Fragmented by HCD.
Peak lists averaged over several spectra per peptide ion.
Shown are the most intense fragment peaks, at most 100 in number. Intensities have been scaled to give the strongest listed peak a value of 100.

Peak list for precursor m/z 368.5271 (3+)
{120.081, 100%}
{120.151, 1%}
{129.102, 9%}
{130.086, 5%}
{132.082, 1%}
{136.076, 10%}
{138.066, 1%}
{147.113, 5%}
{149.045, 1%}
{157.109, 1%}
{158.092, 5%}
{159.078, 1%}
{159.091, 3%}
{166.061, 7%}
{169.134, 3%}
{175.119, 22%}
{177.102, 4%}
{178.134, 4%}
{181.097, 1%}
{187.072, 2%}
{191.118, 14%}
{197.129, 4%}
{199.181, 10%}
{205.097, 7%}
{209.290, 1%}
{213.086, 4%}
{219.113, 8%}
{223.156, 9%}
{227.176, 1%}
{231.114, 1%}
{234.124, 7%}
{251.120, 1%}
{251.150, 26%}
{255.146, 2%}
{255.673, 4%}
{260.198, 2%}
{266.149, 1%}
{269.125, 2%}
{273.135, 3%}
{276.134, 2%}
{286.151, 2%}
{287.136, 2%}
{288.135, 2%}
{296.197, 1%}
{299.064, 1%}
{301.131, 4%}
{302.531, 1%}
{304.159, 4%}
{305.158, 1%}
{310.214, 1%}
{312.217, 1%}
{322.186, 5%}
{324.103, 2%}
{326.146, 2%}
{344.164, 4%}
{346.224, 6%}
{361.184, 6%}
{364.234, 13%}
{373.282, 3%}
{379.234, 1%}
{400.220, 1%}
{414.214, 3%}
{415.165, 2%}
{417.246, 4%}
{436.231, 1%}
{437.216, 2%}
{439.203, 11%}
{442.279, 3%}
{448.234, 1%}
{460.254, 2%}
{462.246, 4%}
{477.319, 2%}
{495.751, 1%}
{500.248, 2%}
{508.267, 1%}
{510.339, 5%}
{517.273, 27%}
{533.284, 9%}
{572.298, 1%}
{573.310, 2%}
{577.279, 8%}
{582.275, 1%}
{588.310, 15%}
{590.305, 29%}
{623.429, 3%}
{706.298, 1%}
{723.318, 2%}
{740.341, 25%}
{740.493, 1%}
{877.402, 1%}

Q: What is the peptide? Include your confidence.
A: LLHYC(+57.02)LER
Chance of being right: 99%

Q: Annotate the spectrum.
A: 175.119: y1+ | 304.159: y2+ | 417.246: y3+ | 577.279: y4+ | 740.341: y5+ | 877.402: y6+ | 439.203: y6++ | 495.751: y7++ | 227.176: b2+ | 364.234: b3+ | 344.164: b5++ | 157.109: y1-H2O+ | 158.092: y1-NH3+ | 286.151: y2-H2O+ | 287.136: y2-NH3+ | 400.220: y3-NH3+ | 723.318: y5-NH3+ | 346.224: b3-H2O+ | 255.146: b4-H2O++ | 199.181: a2+ | 414.214: int LHY | 136.076: immonium Y | 305.158: y2+ 13C

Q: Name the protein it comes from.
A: ADP-L-glycero-D-manno-heptose-6-epimerase (hldD, P67910), residues 100 to 107.

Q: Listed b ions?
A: b2, b3 and b5.